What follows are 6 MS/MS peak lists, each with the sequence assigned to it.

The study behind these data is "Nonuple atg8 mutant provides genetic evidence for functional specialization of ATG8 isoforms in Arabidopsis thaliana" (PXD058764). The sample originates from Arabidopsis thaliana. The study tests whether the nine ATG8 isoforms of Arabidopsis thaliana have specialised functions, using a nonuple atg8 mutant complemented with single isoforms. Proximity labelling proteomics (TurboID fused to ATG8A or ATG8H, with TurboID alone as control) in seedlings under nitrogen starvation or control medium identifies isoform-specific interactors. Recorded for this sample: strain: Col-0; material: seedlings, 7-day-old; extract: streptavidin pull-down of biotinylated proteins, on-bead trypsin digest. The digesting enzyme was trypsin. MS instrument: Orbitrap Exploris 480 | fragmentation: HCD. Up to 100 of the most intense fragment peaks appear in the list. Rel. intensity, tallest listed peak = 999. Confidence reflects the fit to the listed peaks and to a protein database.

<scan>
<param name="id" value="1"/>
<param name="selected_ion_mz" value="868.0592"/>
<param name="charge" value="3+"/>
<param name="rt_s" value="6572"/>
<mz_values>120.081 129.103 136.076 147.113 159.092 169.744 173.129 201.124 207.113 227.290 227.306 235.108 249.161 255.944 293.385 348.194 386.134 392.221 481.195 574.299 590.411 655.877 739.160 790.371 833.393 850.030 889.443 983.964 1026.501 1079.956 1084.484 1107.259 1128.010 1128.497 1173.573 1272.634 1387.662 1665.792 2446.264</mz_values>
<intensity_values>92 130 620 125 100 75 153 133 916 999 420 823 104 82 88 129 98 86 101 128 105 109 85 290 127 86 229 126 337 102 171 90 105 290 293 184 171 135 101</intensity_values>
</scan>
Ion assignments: 147.113 (y1 +K) | 574.299 (y5) | 790.371 (y7 +TD) | 889.443 (y8 +V) | 1026.501 (y9 +H) | 1173.573 (y10 +F) | 1272.634 (y11 +V) | 1387.662 (y12 +D) | 1665.792 (y14 +FM) | 833.393 (y14^2) | 1128.010 (y20^2) | 235.108 (b2 +AY) | 348.194 (b3 +I) | 1084.484 (b10) | 129.103 (y1-H2O) | 207.113 (a2) | 173.129 (int(IS-CO)) | 201.124 (int(IS)) | 120.081 (F immonium) | 136.076 (Y immonium) | 159.092 (W immonium)
Call: AYISSDGGWFMDVFHVTDQQGNK, probability 99%
Share of listed intensity explained: 63%
Bonds covered: 12 of 22
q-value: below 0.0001
Taxon: Arabidopsis thaliana
Neutral mass: 2601.156 Da
Order taken from the database: A1-Y2, S4-W9, T17-D18, Q19-N22

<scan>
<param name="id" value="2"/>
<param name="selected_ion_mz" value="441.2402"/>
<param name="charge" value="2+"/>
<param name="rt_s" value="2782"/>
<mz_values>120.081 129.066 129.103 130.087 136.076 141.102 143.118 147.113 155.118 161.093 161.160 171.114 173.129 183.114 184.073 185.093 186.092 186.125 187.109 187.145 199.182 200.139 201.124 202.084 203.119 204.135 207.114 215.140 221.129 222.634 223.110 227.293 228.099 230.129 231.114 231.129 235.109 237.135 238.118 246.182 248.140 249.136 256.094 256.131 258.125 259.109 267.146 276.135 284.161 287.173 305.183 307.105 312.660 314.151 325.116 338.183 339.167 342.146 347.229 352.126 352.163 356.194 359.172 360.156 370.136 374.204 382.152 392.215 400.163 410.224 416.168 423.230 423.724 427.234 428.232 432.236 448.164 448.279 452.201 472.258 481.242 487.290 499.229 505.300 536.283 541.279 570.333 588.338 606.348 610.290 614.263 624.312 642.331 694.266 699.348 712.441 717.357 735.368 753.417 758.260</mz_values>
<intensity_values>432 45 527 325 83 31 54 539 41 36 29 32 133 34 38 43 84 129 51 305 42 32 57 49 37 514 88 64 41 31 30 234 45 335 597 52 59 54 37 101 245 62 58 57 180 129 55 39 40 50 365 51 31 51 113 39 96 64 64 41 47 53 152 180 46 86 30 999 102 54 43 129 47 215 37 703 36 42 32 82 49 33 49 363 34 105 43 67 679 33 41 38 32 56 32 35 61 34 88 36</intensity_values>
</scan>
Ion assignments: 147.113 (y1 +K) | 204.135 (y2 +G) | 305.183 (y3 +T) | 392.215 (y4 +S) | 505.300 (y5 +L) | 606.348 (y6 +T) | 753.417 (y7 +F) | 276.135 (b2 +QF) | 735.368 (b7) | 129.103 (y1-H2O) | 130.087 (y1-NH3) | 186.125 (y2-H2O) | 187.109 (y2-NH3) | 287.173 (y3-H2O) | 374.204 (y4-H2O) | 487.290 (y5-H2O) | 588.338 (y6-H2O) | 258.125 (b2-H2O) | 259.109 (b2-NH3) | 359.172 (b3-H2O) | 360.156 (b3-NH3) | 472.258 (b4-H2O) | 717.357 (b7-H2O) | 248.140 (a2) | 432.236 (precursor-H2O^2) | 173.129 (int(LS-CO)) | 183.114 (int(LS-H2O)) | 187.145 (int(TL-CO)) | 201.124 (int(LS)) | 215.140 (int(TL)) | 120.081 (F immonium)
Call: QFTLSTGK, probability 99%
Share of listed intensity explained: 62%
Bonds covered: 7 of 7
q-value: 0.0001
Neutral mass: 880.466 Da
Order taken from the database: none

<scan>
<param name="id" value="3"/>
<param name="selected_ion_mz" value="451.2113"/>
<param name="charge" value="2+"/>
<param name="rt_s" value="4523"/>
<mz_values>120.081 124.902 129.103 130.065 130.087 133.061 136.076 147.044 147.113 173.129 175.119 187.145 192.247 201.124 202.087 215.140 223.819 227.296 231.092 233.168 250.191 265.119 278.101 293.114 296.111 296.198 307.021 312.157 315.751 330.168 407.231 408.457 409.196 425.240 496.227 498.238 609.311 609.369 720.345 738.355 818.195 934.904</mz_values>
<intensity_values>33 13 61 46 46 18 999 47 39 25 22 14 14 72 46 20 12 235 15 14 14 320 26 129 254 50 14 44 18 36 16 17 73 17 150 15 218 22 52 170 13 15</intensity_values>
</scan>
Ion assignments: 147.113 (y1 +K) | 296.111 (y2 +C[Methylthio]) | 409.196 (y3 +L) | 496.227 (y4 +S) | 609.311 (y5 +L) | 738.355 (y6 +E) | 293.114 (b2 +YE) | 129.103 (y1-H2O) | 130.087 (y1-NH3) | 278.101 (y2-H2O) | 720.345 (y6-H2O) | 265.119 (a2) | 173.129 (int(LS-CO)) | 201.124 (int(LS)) | 312.157 (int(ELS-H2O)) | 330.168 (int(ELS)) | 136.076 (Y immonium)
Call: YELSLC[Methylthio]K, probability 99%
Share of listed intensity explained: 78%
Bonds covered: 6 of 6
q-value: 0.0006
Neutral mass: 900.408 Da
Order taken from the database: none

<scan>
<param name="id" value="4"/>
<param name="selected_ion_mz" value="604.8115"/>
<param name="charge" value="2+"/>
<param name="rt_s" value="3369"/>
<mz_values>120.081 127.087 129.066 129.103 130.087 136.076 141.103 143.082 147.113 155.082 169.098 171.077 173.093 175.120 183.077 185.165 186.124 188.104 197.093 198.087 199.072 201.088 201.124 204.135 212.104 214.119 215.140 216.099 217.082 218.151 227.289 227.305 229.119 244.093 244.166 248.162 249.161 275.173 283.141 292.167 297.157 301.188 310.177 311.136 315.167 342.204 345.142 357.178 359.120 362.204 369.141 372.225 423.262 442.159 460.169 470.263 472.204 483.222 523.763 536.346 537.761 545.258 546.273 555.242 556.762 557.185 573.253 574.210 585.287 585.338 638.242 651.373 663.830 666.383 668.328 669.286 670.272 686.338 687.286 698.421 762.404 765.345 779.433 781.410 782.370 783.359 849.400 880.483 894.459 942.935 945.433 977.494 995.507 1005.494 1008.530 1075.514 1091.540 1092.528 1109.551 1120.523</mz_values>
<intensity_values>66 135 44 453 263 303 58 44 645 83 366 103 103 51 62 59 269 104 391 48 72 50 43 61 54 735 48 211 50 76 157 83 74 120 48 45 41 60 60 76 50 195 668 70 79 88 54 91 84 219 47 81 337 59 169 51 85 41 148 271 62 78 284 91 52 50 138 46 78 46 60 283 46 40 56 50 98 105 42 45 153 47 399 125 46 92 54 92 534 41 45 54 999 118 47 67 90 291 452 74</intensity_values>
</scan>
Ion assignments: 147.113 (y1 +K) | 310.177 (y2 +Y) | 423.262 (y3 +L) | 536.346 (y4 +L) | 651.373 (y5 +D) | 779.433 (y6 +Q) | 894.459 (y7 +D) | 995.507 (y8 +T) | 1109.551 (y9 +N) | 214.119 (b2 +VN) | 315.167 (b3 +T) | 129.103 (y1-H2O) | 130.087 (y1-NH3) | 292.167 (y2-H2O) | 762.404 (y6-NH3) | 977.494 (y8-H2O) | 1091.540 (y9-H2O) | 1092.528 (y9-NH3) | 546.273 (y9-H2O^2) | 197.093 (b2-NH3) | 297.157 (b3-H2O) | 186.124 (a2) | 188.104 (int(NT-CO)) | 198.087 (int(NT-H2O)) | 199.072 (int(TD-H2O)) | 201.124 (int(DL-CO)) | 216.099 (int(NT)) | 217.082 (int(TD)) | 229.119 (int(DL)) | 244.093 (int(DQ)) | 342.204 (int(DLL)) | 345.142 (int(TDQ)) | 357.178 (int(QDL)) | 359.120 (int(DQD)) | 460.169 (int(TDQD)) | 470.263 (int(QDLL)) | 472.204 (int(DQDL)) | 136.076 (Y immonium)
Call: VNTDQDLLYK, probability 99%
Share of listed intensity explained: 66%
Bonds covered: 9 of 9
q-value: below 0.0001
Neutral mass: 1207.608 Da
Order taken from the database: none

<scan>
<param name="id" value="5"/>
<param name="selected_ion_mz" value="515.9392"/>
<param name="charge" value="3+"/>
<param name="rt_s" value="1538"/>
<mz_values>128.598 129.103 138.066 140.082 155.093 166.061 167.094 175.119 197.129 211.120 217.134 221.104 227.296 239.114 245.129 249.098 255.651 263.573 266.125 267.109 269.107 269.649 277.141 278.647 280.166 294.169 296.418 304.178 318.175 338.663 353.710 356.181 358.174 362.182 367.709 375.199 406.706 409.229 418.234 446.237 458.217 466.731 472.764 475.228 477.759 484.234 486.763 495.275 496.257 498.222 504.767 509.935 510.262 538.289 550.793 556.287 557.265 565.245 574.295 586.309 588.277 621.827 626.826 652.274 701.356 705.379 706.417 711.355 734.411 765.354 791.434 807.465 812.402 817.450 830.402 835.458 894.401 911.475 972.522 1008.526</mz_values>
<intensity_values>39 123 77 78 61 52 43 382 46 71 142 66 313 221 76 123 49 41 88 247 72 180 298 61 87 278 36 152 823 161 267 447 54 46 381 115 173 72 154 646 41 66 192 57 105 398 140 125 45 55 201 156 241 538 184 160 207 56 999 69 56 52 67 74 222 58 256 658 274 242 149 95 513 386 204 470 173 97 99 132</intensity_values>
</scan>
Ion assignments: 175.119 (y1 +R) | 375.199 (y3 +AE) | 446.237 (y4 +A) | 574.295 (y5 +Q) | 711.355 (y6 +H) | 356.181 (y6^2) | 812.402 (y7 +T) | 406.706 (y7^2) | 911.475 (y8 +V) | 1008.526 (y9 +P) | 504.767 (y9^2) | 626.826 (y11^2 +PF) | 294.169 (b2 +HR) | 538.289 (b4 +PF) | 269.649 (b4^2) | 318.175 (b5^2 +P) | 734.411 (b6 +V) | 367.709 (b6^2) | 835.458 (b7 +T) | 418.234 (b7^2) | 972.522 (b8 +H) | 486.763 (b8^2) | 550.793 (b9^2 +Q) | 586.309 (b10^2 +A) | 621.827 (b11^2 +A) | 358.174 (y3-NH3) | 556.287 (y5-H2O) | 557.265 (y5-NH3) | 278.647 (y5-H2O^2) | 496.257 (y9-NH3^2) | 277.141 (b2-NH3) | 817.450 (b7-H2O) | 409.229 (b7-H2O^2) | 477.759 (b8-H2O^2) | 706.417 (a6) | 807.465 (a7) | 509.935 (precursor-H2O^3) | 510.262 (precursor-NH3^3) | 197.129 (int(PV)) | 211.120 (int(TH-CO)) | 217.134 (int(PF-CO)) | 221.104 (int(TH-H2O)) | 239.114 (int(TH)) | 245.129 (int(PF)) | 266.125 (int(HQ))
Call: HRPFPVTHQAAER, probability 99%
Share of listed intensity explained: 72%
Bonds covered: 10 of 12
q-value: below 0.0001
Neutral mass: 1544.796 Da
Order taken from the database: H1-R2, P3-F4

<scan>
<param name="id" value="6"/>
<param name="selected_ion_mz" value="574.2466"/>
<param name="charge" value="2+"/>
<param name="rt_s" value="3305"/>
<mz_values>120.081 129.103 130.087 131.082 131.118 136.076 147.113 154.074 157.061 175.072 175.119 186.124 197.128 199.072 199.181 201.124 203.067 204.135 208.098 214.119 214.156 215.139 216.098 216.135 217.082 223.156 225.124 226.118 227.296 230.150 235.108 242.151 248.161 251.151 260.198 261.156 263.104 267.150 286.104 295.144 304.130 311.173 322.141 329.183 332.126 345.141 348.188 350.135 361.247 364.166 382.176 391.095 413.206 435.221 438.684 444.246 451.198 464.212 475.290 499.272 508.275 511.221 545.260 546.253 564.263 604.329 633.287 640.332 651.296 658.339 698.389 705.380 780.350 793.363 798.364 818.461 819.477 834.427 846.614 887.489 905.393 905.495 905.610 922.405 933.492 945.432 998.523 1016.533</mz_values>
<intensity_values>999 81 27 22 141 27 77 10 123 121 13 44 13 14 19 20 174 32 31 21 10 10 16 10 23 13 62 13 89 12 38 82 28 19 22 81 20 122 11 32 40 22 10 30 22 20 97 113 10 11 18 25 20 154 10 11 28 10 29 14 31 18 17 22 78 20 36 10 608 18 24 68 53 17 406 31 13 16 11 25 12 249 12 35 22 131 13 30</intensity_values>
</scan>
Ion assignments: 147.113 (y1 +K) | 204.135 (y2 +G) | 261.156 (y3 +G) | 348.188 (y4 +S) | 435.221 (y5 +S) | 564.263 (y6 +E) | 651.296 (y7 +S) | 798.364 (y8 +F) | 945.432 (y9 +F) | 203.067 (b2 +SD) | 350.135 (b3 +F) | 129.103 (y1-H2O) | 130.087 (y1-NH3) | 186.124 (y2-H2O) | 546.253 (y6-H2O) | 633.287 (y7-H2O) | 780.350 (y8-H2O) | 464.212 (y9-H2O^2) | 332.126 (b3-H2O) | 175.072 (a2) | 322.141 (a3) | 199.072 (int(SE-H2O)) | 217.082 (int(SE)) | 235.108 (int(FS)) | 263.104 (int(DF)) | 267.150 (int(FF-CO)) | 295.144 (int(FF)) | 364.166 (int(FFS-H2O)) | 382.176 (int(FFS)) | 511.221 (int(FFSE)) | 120.081 (F immonium)
Call: SDFFSESSGGK, probability 99%
Share of listed intensity explained: 67%
Bonds covered: 9 of 10
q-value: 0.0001
Neutral mass: 1146.479 Da
Order taken from the database: S1-D2